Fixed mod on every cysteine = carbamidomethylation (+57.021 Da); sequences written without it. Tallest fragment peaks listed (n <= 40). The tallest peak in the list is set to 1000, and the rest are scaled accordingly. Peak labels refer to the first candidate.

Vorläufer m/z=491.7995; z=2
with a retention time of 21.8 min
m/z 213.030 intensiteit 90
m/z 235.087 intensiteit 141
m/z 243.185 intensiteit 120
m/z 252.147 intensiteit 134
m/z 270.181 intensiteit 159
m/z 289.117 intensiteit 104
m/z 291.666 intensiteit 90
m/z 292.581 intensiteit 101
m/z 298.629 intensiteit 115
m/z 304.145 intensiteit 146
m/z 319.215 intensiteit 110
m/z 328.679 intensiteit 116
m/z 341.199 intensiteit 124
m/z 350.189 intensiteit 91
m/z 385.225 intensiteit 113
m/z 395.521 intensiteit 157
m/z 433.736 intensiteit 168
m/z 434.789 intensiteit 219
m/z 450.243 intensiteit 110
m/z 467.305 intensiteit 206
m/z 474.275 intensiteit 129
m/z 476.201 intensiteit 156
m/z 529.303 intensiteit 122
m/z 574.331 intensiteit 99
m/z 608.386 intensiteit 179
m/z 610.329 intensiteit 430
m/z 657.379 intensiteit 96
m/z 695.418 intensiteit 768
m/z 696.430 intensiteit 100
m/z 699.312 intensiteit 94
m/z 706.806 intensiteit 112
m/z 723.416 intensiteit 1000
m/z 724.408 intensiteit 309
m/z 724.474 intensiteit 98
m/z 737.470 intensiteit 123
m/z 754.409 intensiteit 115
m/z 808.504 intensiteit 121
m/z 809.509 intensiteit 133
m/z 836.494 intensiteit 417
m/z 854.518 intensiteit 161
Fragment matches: 385.225 b3, 610.329 b5, 695.418 a6, 723.416 b6, 737.470 y6-NH3, 808.504 a7, 836.494 b7
Candidate: DIRPQLLK [probable]
Precursor mass error: -12.9 ppm
Explained intensity: 40%
Backbone bonds with an ion: 4 of 7
From protein: Heterochromatin protein 1-binding protein 3 (Hp1bp3, Q3TEA8)
Position in protein: 295-302
Taxon: Mus musculus
Precursor neutral mass: 981.584 Da
Peptide ends: one end was not made by the enzyme
Stretches of unproven order: D1-R3, P4-Q5

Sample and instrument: The sample was obtained from Mus musculus. The study asks how macrophage metabolism and proteome are reprogrammed in two mouse models of beta-globin disorders: Berkeley sickle cell mice (Berk-ss) and beta-thalassemia mice (Hbbth3/+). Both are compared with background C57BL6/J mice. Spleen macrophages, liver macrophages and peripheral blood mononuclear cells were profiled by metabolomics and proteomics. Conditions of this sample: material: spleen macrophages; health: beta-thalassemia; genotype: Hbbth3/+ (heterozygous beta1/beta2 globin deletion). The digest was prepared with trypsin. Tandem mass spectra were obtained on timsTOF Pro 2.